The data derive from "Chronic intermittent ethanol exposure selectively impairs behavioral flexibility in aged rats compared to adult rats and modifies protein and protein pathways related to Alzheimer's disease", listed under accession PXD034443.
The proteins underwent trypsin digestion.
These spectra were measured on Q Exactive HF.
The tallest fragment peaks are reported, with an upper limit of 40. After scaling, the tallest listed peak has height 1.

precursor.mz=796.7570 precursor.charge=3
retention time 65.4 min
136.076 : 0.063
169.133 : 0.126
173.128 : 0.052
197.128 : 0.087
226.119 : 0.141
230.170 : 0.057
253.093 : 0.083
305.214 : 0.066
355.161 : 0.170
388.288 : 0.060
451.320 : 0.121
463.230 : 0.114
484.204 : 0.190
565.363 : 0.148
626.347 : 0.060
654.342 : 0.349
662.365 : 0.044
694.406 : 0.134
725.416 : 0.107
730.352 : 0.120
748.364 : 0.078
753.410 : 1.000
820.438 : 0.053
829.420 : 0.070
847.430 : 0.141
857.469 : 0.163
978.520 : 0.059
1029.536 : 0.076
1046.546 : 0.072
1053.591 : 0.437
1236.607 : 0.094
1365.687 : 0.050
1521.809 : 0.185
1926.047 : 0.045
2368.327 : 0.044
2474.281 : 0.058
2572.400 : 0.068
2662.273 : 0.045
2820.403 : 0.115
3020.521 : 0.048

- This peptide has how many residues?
  Length: 15 residues.

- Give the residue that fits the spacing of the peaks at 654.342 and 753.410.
  The spacing comes out at 99.068. That corresponds to valine (V), residue mass 99.068.

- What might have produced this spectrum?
  [TMTpro]-EGYVPQEEVPVYENK[TMTpro] - 0.99

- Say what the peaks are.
  y1 (451.320); y2 (565.363); y3 (694.406); y4 (857.469); y6 (1053.591); b3 (654.342); b4 (753.410); b6 (978.520); b8 (1236.607); a3 (626.347); a4 (725.416); int(VP-CO) (169.133); int(VP) (197.128); int(PQ) (226.119); int(PQE) (355.161); int(PQEE) (484.204); Imm-Y (136.076); tag ion (305.214)

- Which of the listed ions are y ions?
  y1, y2, y3, y4 and y6.